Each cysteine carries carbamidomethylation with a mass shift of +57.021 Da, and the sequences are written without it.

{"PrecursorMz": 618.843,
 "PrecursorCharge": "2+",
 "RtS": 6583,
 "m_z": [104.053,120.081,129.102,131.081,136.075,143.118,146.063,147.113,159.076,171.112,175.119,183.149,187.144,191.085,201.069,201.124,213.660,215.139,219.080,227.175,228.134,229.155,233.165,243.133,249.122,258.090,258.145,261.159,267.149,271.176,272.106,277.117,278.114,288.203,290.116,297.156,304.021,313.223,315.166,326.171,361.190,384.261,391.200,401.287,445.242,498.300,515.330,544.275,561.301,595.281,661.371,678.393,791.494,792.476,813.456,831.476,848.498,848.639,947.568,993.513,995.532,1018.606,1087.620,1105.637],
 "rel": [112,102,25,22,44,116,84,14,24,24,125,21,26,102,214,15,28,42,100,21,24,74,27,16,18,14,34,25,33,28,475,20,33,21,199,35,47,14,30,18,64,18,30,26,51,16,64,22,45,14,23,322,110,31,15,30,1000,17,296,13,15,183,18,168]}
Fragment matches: y1 +R = 175.12, y2 +I = 288.20, y3 +L = 401.29, y4 +N = 515.33, y5 +Y = 678.39, y7 +GI = 848.50, y8 +V = 947.57, y9 +A = 1018.61, y10 +S = 1105.64, b2 +MS = 219.08, b3 +A = 290.12, y2-17 = 271.18, y3-17 = 384.26, y4-17 = 498.30, y5-17 = 661.37, y7-17 = 831.48, y10-18 = 1087.62, b2-18 = 201.07, b3-18 = 272.11, a2 = 191.09, internal SA-28 = 131.08, internal AV-28 = 143.12, internal SA = 159.08, internal AV = 171.11, internal LI = 227.18, internal NL = 228.13, internal SAV = 258.15, internal YN = 278.11, internal SAVG = 315.17, internal IYN = 391.20, imm. M = 104.05, imm. Y = 136.08
Peptide call: MSAVGIYNLIR
Confidence in the match: very strong
Next best: none found
Mods: none
Backbone bonds with an ion: 9 of 10
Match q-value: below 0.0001
From protein: Methionyl-tRNA formyltransferase (HCBAA847_0820, A0AAI8MM12)
Organism: Helicobacter cinaedi

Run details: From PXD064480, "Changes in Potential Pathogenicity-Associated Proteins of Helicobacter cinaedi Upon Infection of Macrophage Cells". Taxonomy: Helicobacter cinaedi CCUG 18818 = ATCC BAA-847. Sample conditions: strain: ATCC BAA-847. Proteolysis: trypsin. The measurements were made on Q Exactive HF.